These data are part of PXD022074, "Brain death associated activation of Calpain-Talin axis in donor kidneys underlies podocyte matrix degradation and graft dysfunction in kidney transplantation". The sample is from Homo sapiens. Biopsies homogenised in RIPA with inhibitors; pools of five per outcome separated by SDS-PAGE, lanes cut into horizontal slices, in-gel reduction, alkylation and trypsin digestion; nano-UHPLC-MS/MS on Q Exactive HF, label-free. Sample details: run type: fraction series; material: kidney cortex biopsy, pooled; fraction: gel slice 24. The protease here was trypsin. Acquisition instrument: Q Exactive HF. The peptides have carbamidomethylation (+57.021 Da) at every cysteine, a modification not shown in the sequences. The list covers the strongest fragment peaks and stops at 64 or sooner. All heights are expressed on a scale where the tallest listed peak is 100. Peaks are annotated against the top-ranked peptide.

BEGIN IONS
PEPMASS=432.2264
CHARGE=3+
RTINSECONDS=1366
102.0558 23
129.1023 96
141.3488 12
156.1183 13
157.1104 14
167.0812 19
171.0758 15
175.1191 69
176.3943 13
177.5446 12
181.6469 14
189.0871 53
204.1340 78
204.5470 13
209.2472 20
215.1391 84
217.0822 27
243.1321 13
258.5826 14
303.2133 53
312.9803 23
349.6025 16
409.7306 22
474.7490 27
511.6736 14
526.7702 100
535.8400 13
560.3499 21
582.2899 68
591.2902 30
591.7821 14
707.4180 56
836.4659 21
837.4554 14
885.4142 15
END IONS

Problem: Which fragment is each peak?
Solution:
mz,ion
526.7702,y8^2
215.1391,a2
175.1191,y1
582.2899,y9-H2O^2
707.4180,y5
189.0871,ES-CO internal
303.2133,y2
591.2902,y9^2
217.0822,ES internal
102.0558,Imm-E
409.7306,y6-H2O^2
560.3499,y4
836.4659,y6
243.1321,b2

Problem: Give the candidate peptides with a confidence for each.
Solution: IESEEFKEKR
Probability: 99%
Alternatives: none found

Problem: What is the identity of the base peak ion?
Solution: That's y8^2 at m/z 526.7702, in other words the last 8 residues (SEEFKEKR), charge 2+.